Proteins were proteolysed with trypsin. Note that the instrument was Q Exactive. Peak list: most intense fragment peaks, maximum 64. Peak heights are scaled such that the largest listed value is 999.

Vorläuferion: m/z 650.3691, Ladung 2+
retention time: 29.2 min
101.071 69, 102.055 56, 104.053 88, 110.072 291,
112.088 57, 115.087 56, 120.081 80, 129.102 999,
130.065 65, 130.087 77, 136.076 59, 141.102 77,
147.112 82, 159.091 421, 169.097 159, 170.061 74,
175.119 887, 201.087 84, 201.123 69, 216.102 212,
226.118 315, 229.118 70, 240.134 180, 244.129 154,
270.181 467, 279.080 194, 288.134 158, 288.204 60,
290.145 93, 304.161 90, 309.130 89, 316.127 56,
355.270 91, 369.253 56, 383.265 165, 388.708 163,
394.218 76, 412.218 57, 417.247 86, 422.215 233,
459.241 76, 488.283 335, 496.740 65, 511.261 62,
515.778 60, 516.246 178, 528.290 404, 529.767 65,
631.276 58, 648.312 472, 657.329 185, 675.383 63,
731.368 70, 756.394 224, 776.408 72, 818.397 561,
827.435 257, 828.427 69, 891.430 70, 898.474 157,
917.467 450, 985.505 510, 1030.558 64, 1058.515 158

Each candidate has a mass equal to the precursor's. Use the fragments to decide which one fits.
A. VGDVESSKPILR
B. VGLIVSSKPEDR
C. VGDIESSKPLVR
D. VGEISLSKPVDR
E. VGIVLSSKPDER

B

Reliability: confident, 99%
Marked peaks:
a2 129.102
y1 175.119
y7 818.397
b3 270.181
y8 917.467
y4 516.246
b4 383.265
y2 290.145
a4 355.270
y8^2 459.241
y6 731.368
y9 1030.558
y9^2 515.778
immonium R-NH3 112.088
immonium E 102.055
Looks chimeric with: WESAAVEPANAR (2+, m/z 650.82): b2 316.127, y5 528.290, y6 657.329, y7 756.394, y8 827.435, y9 898.474, y10 985.505